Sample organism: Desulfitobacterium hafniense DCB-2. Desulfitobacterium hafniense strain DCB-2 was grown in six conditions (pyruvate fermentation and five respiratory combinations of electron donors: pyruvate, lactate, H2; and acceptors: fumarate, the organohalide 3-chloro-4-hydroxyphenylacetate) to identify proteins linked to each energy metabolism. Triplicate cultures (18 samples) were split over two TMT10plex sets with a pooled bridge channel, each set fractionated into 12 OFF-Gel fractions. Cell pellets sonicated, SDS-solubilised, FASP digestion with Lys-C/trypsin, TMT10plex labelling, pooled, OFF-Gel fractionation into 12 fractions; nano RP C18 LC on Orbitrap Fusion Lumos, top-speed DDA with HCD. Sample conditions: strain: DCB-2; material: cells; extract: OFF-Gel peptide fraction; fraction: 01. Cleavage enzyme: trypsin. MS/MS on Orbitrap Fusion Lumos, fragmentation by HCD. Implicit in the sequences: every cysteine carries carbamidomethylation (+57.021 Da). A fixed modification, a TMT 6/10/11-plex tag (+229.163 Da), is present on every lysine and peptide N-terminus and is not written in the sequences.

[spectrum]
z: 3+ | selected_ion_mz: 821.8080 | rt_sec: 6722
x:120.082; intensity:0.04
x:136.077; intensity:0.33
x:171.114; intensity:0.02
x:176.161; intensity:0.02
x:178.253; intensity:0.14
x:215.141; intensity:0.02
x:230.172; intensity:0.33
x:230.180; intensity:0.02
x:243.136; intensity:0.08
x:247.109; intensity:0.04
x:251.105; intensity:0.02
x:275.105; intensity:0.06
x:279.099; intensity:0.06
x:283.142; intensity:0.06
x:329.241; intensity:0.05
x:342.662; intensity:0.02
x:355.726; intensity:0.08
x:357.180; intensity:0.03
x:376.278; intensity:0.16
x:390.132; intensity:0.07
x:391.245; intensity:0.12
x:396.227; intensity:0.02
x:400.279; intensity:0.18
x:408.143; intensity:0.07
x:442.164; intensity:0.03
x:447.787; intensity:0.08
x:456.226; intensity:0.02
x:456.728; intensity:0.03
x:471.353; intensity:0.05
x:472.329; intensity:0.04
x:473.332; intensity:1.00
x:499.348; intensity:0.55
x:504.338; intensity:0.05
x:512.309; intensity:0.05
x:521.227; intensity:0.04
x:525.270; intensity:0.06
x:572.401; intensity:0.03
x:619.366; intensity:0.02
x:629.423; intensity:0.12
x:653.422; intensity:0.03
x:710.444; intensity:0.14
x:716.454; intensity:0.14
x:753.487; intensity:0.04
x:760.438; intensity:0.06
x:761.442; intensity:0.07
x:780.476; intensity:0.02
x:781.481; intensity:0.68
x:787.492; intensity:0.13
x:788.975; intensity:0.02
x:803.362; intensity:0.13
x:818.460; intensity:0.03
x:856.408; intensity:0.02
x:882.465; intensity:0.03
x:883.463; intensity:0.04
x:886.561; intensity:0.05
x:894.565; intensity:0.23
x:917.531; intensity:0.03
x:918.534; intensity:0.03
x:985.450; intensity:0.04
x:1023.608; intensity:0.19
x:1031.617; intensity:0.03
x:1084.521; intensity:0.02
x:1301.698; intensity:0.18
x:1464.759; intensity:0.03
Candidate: VAVPGGAIEYDYLVASGVPK
Estimated confidence: confident, 99%
Chemical formula: C109[13C]8H185N23[15N]2O32 | Bonds covered: 17 of 19 | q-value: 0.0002 | Observed mass: 2462.402 Da
Peak annotations:
376.278,y1
473.332,y2
572.401,y3
629.423,y4
716.454,y5
787.492,y6
886.561,y7
329.241,b1
400.279,b2
499.348,b3
653.422,b5
710.444,b6
781.481,b7
894.565,b8
1023.608,b9
1301.698,b11
1464.759,b12
471.353,a3
753.487,a7
171.114,internal-AV
215.141,internal-IE-CO
243.136,internal-IE
251.105,internal-YD-CO
279.099,internal-YD
283.142,internal-PGGA
390.132,internal-EYD-H2O
396.227,internal-PGGAI
408.143,internal-EYD
442.164,internal-YDY
521.227,internal-IEYD
525.270,internal-PGGAIE
136.077,Y immonium
230.172,tag ion